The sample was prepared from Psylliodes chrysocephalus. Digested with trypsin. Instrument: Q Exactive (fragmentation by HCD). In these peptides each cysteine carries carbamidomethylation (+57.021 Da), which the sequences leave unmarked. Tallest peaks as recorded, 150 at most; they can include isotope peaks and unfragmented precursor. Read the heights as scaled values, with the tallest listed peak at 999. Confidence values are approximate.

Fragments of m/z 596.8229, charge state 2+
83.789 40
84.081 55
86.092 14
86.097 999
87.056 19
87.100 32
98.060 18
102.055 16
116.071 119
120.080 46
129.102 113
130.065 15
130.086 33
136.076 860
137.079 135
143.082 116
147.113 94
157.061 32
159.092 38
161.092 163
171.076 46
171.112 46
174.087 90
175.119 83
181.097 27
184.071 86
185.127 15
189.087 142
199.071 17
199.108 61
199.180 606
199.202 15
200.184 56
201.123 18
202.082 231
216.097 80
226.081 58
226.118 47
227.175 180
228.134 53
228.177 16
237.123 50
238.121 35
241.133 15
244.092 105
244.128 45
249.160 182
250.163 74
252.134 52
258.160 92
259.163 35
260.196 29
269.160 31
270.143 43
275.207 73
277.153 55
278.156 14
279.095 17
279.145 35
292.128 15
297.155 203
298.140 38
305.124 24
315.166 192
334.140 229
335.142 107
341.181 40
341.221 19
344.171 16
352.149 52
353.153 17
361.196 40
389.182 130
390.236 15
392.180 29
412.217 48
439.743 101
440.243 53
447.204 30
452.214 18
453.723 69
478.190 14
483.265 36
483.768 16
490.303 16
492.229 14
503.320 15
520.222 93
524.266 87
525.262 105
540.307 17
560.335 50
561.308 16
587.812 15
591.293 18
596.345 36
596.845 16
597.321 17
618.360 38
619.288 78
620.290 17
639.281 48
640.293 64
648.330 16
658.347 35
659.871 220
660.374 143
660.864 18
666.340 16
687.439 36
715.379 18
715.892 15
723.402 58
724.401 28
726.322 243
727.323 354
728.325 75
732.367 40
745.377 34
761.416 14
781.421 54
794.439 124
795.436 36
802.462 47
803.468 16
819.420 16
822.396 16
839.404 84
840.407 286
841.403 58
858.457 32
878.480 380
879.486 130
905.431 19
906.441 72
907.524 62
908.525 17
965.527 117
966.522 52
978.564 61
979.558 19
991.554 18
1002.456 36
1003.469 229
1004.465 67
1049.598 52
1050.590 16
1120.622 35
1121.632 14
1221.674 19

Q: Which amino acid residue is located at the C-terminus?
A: Lysine (K)

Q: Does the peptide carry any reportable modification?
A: No.

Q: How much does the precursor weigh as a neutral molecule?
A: Taking the proton mass 1.00728 off the m/z and then multiplying by 2 gives 1191.631 Da.

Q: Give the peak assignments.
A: 147.113 [y1 +K]; 260.196 [y2 +L]; 490.303 [y4 +MV]; 618.360 [y5 +Q]; 781.421 [y6 +Y]; 878.480 [y7 +P]; 439.743 [y7²⁺]; 991.554 [y8 +I]; 202.082 [b2 +NS]; 315.166 [b3 +I]; 412.217 [b4 +P]; 129.102 [y1-H2O]; 130.086 [y1-NH3]; 184.071 [b2-H2O]; 297.155 [b3-H2O]; 298.140 [b3-NH3]; 87.056 [a1]; 174.087 [a2]; 587.812 [precursor-H2O²⁺]; 389.182 [internal PYQ]; 520.222 [internal PYQM]; 619.288 [internal PYQMV]; 84.081 [imm. K-NH3]; 86.097 [imm. L/I]; 136.076 [imm. Y]; 87.100 [imm. L/I 13C]; 137.079 [imm. Y 13C]; 440.243 [y7²⁺ 13C]; 620.290 [internal PYQMV 13C]; 879.486 [y7 13C]

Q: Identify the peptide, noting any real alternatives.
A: NSIPYQMVLK
ID confidence: very high

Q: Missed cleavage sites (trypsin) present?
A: No site was missed.